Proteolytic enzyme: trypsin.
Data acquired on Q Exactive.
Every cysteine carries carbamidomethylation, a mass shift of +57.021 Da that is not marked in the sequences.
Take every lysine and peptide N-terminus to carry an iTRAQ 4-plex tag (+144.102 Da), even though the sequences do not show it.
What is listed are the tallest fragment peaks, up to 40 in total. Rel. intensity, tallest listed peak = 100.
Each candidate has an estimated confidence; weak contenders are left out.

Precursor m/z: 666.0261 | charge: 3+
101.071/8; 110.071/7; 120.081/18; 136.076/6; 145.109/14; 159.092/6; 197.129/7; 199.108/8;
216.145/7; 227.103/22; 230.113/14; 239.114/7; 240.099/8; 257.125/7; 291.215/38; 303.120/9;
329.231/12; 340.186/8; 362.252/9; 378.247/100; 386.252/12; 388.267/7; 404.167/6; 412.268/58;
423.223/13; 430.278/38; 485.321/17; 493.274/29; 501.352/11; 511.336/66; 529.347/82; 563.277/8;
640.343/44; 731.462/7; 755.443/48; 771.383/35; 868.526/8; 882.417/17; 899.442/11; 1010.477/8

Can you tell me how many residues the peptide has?
The peptide is 15 residues long.

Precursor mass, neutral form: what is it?
1995.056 Da; that is (m/z − 1.00728) times 3.

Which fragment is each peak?
immonium Q (101.071); immonium F (120.081); whole tag (145.109); internal VP (197.129); internal PE-28 (199.108); b1 (216.145); internal PE (227.103); internal TQ (230.113); internal QQ (257.125); y1 (291.215); b2 (329.231); internal PEL (340.186); y2 (378.247); b3-18 (412.268); b3 (430.278); y3 (493.274); a4 (501.352); b4-18 (511.336); b4 (529.347); y4 (640.343); b6 (755.443); y5 (771.383); b7 (868.526); y6-17 (882.417); y6 (899.442); y7-17 (1010.477)

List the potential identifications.
ALTVPELTQQMFDSK, probability 99%

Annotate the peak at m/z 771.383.
The peak at m/z 771.383 belongs to y5, i.e. the last 5 residues (MFDSK), charge 1+.

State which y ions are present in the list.
y1, y2, y3, y4, y5 and y6.

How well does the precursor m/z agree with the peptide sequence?
Expected m/z 666.0270; deviation -1.3 ppm.